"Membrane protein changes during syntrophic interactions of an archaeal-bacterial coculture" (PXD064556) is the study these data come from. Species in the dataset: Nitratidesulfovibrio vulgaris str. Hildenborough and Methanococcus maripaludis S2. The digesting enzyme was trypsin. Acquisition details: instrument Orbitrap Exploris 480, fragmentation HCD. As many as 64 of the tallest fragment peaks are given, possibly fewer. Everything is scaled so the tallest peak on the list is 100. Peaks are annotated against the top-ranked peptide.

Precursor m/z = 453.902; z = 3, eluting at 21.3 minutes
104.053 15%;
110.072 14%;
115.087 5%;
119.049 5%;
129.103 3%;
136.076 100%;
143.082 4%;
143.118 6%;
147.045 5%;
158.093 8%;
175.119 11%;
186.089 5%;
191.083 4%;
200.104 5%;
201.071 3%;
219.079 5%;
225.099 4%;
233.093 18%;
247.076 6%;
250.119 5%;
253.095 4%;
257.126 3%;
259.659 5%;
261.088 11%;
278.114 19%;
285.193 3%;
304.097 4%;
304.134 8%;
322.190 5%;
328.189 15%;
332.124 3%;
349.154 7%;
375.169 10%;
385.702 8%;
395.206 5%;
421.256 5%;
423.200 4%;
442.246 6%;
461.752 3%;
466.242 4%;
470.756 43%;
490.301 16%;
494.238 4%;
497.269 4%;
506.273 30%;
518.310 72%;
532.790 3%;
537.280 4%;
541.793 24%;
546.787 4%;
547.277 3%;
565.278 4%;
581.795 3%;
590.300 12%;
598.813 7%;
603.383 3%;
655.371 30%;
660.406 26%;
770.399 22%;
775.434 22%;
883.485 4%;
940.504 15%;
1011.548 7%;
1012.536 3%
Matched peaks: 110.072 is immonium H | 115.087 is internal AA-CO | 136.076 is immonium Y | 143.082 is internal AA | 158.093 is y1-NH3 | 175.119 is y1 | 186.089 is internal NA | 200.104 is internal AAG | 225.099 is internal DH-CO | 250.119 is a2 | 253.095 is internal DH | 257.126 is internal NAA | 259.659 is y4++ | 261.088 is b2-NH3 | 278.114 is b2 | 322.190 is y2 | 328.189 is y5++ | 332.124 is b3-NH3 | 349.154 is b3 | 385.702 is y6++ | 421.256 is y3 | 423.200 is internal GLDH | 442.246 is y7++ | 461.752 is y8-H2O++ | 470.756 is y8++ | 497.269 is y9-H2O++ | 506.273 is y9++ | 518.310 is y4 | 532.790 is y10-H2O++ | 541.793 is y10++ | 590.300 is b6 | 598.813 is y11++ | 655.371 is y5 | 770.399 is y6 | 883.485 is y7 | 940.504 is y8 | 1011.548 is y9
Proposed peptides:
* YNAAGLDHPVFR | very high, 99%
Modifications: none | Share of listed intensity explained: 73% | Protein's organism: Nitratidesulfovibrio vulgaris | Stretches of unproven order: none
Probable second peptide in the scan: MDGLTTLR, charge 2, m/z 453.74; its peaks: 247.076 is b2 | 304.097 is b3 | 490.301 is y4 | 603.383 is y5 | 660.406 is y6 | 775.434 is y7